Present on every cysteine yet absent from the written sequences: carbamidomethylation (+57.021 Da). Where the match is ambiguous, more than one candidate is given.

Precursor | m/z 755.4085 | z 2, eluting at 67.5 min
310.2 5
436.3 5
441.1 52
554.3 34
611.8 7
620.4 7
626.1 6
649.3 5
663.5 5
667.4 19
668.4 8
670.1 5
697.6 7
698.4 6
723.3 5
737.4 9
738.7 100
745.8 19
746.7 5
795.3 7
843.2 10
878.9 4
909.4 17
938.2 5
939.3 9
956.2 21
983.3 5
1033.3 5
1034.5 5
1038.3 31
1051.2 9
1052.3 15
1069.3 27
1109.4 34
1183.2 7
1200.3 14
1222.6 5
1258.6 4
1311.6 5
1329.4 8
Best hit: SSLLAENQILMER(+6)
Posterior probability: 0.99
Modifications: a heavy SILAC label on R13; Organism: Mus musculus; Observed mass: 1508.802 Da; Order not shown by the fragments: S1-L3
Fragment matches: 441.1 y(3), 554.3 y(4), 1109.4 y(9), 1038.3 y(8), 1069.3 b(10), 956.2 b(9), 667.4 y(5), 909.4 y(7), 1052.3 b(10)-NH3, 1200.3 b(11), 843.2 b(8), 939.3 b(9)-NH3, 1329.4 b(12), 795.3 y(6), 611.8 y(10)++, 649.3 y(5)-H2O, 938.2 b(9)-H2O, 310.2 y(2), 1311.6 b(12)-H2O, 1222.6 y(10)

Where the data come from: The specimen is from Mus musculus. Proteins were cut into peptides with trypsin. Instrument | LTQ Orbitrap. Low-resolution MS/MS; allow 0.5 m/z on fragment masses.